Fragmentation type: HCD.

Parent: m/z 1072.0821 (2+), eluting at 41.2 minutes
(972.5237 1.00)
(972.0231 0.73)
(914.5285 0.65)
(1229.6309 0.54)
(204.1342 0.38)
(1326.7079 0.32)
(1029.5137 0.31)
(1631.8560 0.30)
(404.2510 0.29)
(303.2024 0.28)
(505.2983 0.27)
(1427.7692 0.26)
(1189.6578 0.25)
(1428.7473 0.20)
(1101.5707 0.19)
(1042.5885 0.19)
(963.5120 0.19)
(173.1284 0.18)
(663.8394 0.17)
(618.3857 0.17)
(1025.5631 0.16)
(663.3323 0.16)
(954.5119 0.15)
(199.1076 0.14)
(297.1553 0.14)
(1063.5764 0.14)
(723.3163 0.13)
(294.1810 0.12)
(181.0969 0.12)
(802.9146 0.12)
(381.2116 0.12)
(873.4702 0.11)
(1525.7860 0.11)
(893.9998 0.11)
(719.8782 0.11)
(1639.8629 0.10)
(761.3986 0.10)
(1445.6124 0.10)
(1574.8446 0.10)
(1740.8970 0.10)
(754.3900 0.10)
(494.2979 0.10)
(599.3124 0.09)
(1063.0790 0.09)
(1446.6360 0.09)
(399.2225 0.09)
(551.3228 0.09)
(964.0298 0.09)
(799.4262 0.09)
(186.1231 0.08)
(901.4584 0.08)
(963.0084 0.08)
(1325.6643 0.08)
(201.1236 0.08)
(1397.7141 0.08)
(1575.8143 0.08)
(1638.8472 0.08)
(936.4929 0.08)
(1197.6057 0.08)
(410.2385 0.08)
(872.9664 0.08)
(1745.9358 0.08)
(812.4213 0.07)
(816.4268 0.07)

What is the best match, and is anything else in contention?
#1 SLPTLGFTHFQPAQLTTVGK | 0.99

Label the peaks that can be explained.
y18++ iso1 = 972.5237, y18++ = 972.0231, y9 = 914.5285, b11 = 1229.6309, y2 = 204.1342, b12 = 1326.7079, y15 = 1631.8560, y4 = 404.2510, y3 = 303.2024, y5 = 505.2983, y13 = 1427.7692, y11 = 1189.6578, b10 = 1101.5707, y10 = 1042.5885, y18-NH3++ = 963.5120, a2 = 173.1284, b12++ = 663.8394, y6 = 618.3857, y10-NH3 = 1025.5631, b9 = 954.5119, int PT = 199.1076, int QPA = 297.1553, precursor-NH3++ = 1063.5764, int PT-H2O = 181.0969, b4-H2O = 381.2116, y16++ iso1 = 873.4702, b14 = 1525.7860, b15 iso1 = 1639.8629, y14 = 1574.8446, b14-H2O++ = 754.3900, b5-H2O = 494.2979, precursor-H2O++ = 1063.0790, b4 = 399.2225, b6-H2O = 551.3228, b8-H2O = 799.4262, y2-H2O = 186.1231, y18-H2O++ = 963.0084, b2 = 201.1236, b13 = 1397.7141, b15 = 1638.8472, b9-H2O = 936.4929, int PAQL = 410.2385, y16++ = 872.9664, y15++ = 816.4268

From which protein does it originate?
Adenylosuccinate lyase (ADSL, P30566), residues 151 to 170.

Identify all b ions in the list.
b2, b4, b9, b10, b11, b12, b13, b14 and b15.